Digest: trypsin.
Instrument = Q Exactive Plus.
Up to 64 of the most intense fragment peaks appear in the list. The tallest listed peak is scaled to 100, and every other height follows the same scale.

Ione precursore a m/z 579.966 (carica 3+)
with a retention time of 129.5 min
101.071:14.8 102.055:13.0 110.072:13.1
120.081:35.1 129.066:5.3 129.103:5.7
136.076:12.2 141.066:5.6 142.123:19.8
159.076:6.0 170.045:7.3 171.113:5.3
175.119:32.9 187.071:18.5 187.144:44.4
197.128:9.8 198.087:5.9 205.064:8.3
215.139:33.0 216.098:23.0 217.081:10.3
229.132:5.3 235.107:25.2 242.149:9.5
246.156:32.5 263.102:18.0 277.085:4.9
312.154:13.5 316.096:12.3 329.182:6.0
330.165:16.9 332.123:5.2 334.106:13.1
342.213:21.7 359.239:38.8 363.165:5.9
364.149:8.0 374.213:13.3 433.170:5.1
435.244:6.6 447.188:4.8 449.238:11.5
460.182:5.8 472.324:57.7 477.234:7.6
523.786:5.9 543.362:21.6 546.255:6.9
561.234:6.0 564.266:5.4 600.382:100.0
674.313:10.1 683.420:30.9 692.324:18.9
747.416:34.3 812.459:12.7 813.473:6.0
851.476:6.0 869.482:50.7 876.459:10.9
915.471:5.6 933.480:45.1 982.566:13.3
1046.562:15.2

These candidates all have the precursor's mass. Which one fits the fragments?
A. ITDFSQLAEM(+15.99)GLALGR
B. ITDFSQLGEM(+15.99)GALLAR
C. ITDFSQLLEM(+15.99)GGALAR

B. Matches among the b and y ions: 10 for A, 17 for B and 11 for C.

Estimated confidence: 99%
Assignments: imm Q 101.071, imm E 102.055, imm F 120.081, internal GA 129.066, internal GE-CO 159.076, internal LG 171.113, y1 175.119, internal GE 187.071, a2 187.144, b2-H2O 197.128, internal SQ-H2O 198.087, internal M(+15.99)G 205.064, b2 215.139, internal SQ 216.098, internal TD 217.081, y2-NH3 229.132, internal FS 235.107, internal QL 242.149, y2 246.156, internal DF 263.102, internal EM(+15.99) 277.085, b3-H2O 312.154, internal GEM(+15.99)-H2O 316.096, internal SQL 329.182, b3 330.165, internal GEM(+15.99) 334.106, y3-NH3 342.213, y3 359.239, internal FSQ 363.165, internal TDF 364.149, y7++ 374.213, internal LGEM(+15.99) 447.188, a4 449.238, y4 472.324, b4 477.234, y10++ 523.786, y5 543.362, b5-H2O 546.255, b5 564.266, y6 600.382, b6-H2O 674.313, y7-CH4SO 683.420, b6 692.324, y7 747.416, y8-CH4SO 812.459, y9-CH4SO 869.482, y8 876.459, y9-H2O 915.471, y9 933.480, y10-CH4SO 982.566, y10 1046.562